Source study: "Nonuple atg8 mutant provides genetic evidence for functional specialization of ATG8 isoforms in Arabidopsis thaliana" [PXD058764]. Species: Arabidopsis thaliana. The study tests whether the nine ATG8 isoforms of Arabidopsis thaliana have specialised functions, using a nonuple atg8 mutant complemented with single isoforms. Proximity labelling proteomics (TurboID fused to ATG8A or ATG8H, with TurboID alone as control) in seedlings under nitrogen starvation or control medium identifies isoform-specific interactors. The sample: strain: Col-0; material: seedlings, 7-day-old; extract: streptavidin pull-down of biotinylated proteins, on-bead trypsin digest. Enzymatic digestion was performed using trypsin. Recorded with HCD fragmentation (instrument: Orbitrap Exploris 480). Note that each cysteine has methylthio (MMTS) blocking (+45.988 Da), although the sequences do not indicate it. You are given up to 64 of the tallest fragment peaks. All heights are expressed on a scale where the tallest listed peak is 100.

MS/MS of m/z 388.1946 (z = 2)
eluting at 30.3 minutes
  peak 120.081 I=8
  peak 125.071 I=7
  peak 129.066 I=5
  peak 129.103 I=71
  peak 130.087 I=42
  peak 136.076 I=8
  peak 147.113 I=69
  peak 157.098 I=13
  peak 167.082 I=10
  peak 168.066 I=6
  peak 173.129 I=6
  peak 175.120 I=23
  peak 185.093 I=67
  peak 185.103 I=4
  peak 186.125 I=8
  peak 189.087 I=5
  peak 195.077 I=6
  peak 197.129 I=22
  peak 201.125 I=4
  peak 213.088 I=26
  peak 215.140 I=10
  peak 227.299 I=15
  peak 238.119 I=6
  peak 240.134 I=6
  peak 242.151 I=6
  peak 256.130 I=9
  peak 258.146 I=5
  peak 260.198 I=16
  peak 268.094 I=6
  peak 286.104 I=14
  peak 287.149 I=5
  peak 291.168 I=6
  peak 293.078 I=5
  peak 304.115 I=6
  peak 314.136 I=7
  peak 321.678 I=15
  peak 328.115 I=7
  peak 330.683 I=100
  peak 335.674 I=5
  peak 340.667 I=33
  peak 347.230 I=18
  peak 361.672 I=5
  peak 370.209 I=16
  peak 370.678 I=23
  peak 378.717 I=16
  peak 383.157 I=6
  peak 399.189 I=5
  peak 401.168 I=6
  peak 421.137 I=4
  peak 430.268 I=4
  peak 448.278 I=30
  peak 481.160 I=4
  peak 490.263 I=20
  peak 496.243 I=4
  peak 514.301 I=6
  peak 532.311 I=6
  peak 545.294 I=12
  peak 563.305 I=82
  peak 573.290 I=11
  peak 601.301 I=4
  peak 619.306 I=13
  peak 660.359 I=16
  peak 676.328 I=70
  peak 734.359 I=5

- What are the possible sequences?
  - DPDTSLK [almost certain, 99%]

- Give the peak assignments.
  330.683 is y6^2 | 563.305 is y5 | 129.103 is y1-H2O | 147.113 is y1 | 185.093 is a2 | 130.087 is y1-NH3 | 448.278 is y4 | 213.088 is b2 | 347.230 is y3 | 260.198 is y2 | 660.359 is y6 | 321.678 is y6-H2O^2 | 286.104 is internal DTS-H2O | 545.294 is y5-H2O | 314.136 is internal PDT | 328.115 is b3 | 304.115 is internal DTS | 173.129 is internal SL-CO | 401.168 is internal PDTS | 195.077 is b2-H2O | 189.087 is internal TS | 430.268 is y4-H2O | 201.125 is internal SL

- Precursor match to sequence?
  Error -1.7 ppm vs. calculated m/z 388.1953.